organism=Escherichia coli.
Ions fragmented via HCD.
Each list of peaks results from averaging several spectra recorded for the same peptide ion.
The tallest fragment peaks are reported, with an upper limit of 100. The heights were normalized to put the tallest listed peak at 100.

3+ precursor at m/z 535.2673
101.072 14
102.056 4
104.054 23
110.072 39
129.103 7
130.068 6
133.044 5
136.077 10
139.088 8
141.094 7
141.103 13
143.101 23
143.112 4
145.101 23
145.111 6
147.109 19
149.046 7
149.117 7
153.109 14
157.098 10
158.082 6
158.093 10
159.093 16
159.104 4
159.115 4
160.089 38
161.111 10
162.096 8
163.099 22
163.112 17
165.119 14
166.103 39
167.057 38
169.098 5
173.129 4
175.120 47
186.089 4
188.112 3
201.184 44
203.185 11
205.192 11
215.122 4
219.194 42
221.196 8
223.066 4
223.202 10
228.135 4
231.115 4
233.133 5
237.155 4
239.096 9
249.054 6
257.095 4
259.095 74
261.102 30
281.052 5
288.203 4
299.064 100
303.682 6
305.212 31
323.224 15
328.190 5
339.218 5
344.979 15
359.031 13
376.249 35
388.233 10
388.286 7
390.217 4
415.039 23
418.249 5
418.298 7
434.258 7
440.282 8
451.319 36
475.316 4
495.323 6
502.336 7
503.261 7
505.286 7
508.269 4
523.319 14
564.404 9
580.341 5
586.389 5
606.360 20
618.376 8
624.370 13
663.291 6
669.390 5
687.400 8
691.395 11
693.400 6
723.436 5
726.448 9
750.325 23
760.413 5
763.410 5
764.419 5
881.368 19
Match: [+304.2054]-AFTVMSC[+57.0215]DNVR
Match confidence: high, 99%
Modifications: an iTRAQ 8-plex tag on the N-terminus and carbamidomethylation on C7; Elemental formula: C60[13C]7H110N19[15N]O21S2; Calculated monoisotopic mass: 1602.7801 Da; Matched intensity: 20%; Cleavages seen: 9 of 10; Protein: D-mannonate oxidoreductase (uxuB, P39160); Location: 179-189; Residues whose order the peaks leave open: N9-V10
Labelled peaks: {"y1": 175.120, "y3": 388.233, "y4": 503.261, "y5": 663.291, "y6": 750.325, "y7": 881.368, "b1": 376.249, "b2": 523.319, "b3": 624.370, "b4": 723.436, "y1-NH3": 158.093, "b3-H2O": 606.360, "a2": 495.323, "immonium M": 104.054, "immonium C(cam)": 133.044, "whole tag": 305.212}